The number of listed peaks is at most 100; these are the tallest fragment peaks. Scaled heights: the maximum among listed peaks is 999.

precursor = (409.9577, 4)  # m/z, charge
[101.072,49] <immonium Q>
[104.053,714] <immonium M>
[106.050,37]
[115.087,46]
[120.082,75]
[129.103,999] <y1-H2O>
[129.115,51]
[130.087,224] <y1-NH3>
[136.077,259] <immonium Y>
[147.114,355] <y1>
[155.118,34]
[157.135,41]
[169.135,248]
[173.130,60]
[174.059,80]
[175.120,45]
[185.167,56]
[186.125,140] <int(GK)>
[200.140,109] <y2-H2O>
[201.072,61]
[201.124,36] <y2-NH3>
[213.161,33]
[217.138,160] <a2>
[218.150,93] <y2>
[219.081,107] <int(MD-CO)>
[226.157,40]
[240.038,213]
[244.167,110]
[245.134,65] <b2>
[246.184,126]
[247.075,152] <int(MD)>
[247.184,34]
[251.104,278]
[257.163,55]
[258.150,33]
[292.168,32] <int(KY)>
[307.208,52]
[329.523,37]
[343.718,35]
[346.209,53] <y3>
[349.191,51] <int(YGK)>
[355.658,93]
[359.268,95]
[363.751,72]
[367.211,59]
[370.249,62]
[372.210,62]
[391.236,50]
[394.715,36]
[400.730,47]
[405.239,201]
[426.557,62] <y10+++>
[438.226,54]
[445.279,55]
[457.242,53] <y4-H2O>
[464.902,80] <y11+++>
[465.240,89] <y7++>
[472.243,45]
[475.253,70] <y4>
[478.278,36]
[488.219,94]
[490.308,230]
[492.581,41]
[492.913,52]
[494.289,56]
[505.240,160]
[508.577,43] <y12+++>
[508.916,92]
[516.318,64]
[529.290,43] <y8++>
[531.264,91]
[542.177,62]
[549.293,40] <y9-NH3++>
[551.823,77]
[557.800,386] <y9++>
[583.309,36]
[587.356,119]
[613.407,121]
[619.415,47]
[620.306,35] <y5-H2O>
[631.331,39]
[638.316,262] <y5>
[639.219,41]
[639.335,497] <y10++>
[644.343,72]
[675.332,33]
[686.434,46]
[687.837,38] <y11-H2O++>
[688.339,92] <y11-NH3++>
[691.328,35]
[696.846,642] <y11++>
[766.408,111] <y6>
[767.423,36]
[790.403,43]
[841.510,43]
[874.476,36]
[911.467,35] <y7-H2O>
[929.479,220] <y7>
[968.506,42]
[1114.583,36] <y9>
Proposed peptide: LMDYGKYKYEQAK
Confidence: 99%
Mods: none
Molecular formula: C75H113N17O22S
Calculated monoisotopic mass: 1635.7967 Da
Precursor mass error: +3.1 ppm
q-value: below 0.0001
Protein: Translation initiation factor IF-3 (infC, A0A8S0XAJ7)
Protein positions: 44-56
Neutral mass: 1635.802 Da
Residues the ladder does not order: none
Looks chimeric with: KMAEAIAAGIQK/3 at m/z 410.90, with y4 = 445.279; y5 = 516.318; b5 = 531.264; y6 = 587.356; b6 = 644.343

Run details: The sample analysed here came from Acididesulfobacillus acetoxydans. Experimental condition: strain: DSM 29876; material: cells; medium: anoxic basal medium with glycerol and yeast extract; time: mid-exponential phase; treatment: nitrate as electron acceptor (20 mM nitrate). Digested with trypsin. Instrument and fragmentation method: Orbitrap Exploris 480, HCD.